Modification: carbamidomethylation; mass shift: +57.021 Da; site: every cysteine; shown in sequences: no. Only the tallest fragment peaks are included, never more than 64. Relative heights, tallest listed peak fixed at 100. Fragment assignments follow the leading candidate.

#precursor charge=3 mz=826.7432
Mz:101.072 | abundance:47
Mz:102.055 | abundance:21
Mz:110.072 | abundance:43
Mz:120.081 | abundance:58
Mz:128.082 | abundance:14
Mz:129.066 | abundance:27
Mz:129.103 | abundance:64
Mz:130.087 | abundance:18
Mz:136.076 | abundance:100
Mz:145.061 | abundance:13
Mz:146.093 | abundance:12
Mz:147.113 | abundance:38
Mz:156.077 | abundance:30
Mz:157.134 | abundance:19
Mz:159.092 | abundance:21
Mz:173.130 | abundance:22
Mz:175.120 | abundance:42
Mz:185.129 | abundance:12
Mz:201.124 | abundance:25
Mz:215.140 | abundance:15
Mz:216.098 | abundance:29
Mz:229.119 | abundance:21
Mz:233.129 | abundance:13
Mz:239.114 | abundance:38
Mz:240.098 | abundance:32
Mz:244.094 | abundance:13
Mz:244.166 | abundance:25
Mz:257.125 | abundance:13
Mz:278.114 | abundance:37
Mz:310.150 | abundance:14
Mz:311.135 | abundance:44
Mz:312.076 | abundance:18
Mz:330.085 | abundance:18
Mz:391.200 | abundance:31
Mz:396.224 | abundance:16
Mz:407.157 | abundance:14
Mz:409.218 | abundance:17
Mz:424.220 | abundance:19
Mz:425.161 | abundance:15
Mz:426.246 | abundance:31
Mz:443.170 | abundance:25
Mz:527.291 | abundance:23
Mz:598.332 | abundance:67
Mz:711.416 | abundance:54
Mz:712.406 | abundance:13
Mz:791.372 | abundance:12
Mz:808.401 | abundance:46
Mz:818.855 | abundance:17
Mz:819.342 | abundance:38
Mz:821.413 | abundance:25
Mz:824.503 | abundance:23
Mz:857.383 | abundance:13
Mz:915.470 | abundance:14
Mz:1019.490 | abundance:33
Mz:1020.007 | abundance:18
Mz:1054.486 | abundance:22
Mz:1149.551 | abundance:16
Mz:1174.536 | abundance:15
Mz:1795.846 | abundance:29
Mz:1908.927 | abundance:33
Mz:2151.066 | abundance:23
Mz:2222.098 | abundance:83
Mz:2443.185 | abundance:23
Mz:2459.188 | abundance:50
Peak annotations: 175.120 [y1], 426.246 [y4], 527.291 [y5], 598.332 [y6], 711.416 [y7], 824.503 [y8], 1795.846 [y16], 1908.927 [y17], 1019.490 [y18^2+], 2151.066 [y19], 2222.098 [y20], 257.125 [b2], 409.218 [y4-17], 239.114 [b2-18], 240.098 [b2-17], 310.150 [b3-18], 311.135 [b3-17], 424.220 [b4-17], 101.072 [a1], 157.134 [int(AI-28)], 185.129 [int(AI)], 215.140 [int(LT)], 102.055 [E immonium], 136.076 [Y immonium]
Potential peptides: {"QQAIELTQEEPYSDIIATPGPR, carrying a sodium ion in place of a proton (+21.982 Da) at an undetermined site": "90%"}
Protein: Double-strand-break repair protein rad21 homolog (RAD21, O60216); Protein positions: 606-627

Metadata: In terms of species, the sample is from Homo sapiens. Sample conditions: strain: HCT116 RAD21-mAID-mClover OsTIR1; material: chromatin-bound protein immunoprecipitate. The proteins were cleaved with trypsin. Spectra were acquired on Q Exactive. These are deconvoluted peaks, so an ion of higher charge, the precursor included, can appear at its 1+ m/z.